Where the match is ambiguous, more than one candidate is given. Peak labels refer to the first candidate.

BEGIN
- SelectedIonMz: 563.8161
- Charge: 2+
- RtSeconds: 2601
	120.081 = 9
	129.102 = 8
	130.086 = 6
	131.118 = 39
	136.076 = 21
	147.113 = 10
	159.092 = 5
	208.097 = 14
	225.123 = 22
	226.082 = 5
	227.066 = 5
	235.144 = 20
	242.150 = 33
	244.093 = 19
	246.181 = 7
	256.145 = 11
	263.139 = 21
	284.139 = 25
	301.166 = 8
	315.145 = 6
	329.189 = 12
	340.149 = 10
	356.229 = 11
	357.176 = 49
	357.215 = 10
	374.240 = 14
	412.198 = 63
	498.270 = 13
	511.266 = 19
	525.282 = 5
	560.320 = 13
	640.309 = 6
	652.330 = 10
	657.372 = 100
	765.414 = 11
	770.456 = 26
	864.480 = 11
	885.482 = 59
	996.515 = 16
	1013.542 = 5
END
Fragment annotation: 147.113 y1, 246.181 y2, 374.240 y3, 560.320 y4, 657.372 y5, 329.189 y5++, 770.456 y6, 885.482 y7, 1013.542 y8, 242.150 b2, 357.176 b3, 129.102 y1-H2O, 130.086 y1-NH3, 356.229 y3-H2O, 357.215 y3-NH3, 996.515 y8-NH3, 498.270 y8-H2O++, 225.123 b2-NH3, 340.149 b3-NH3, 244.093 internal QD, 256.145 internal PW-CO, 284.139 internal PW, 315.145 internal WQ, 412.198 internal PWQ, 511.266 internal PWQV, 525.282 internal LPWQ, 159.092 immonium W
Putative IDs:
- LQDLPWQVK | 99%
PTMs: none
Molecular formula: C53H83N13O14
Monoisotopic mass: 1125.6182 Da
Intensity explained: 76%
Precursor neutral mass: 1125.618 Da

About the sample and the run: Material from Homo sapiens was analysed. The data were collected using HCD fragmentation.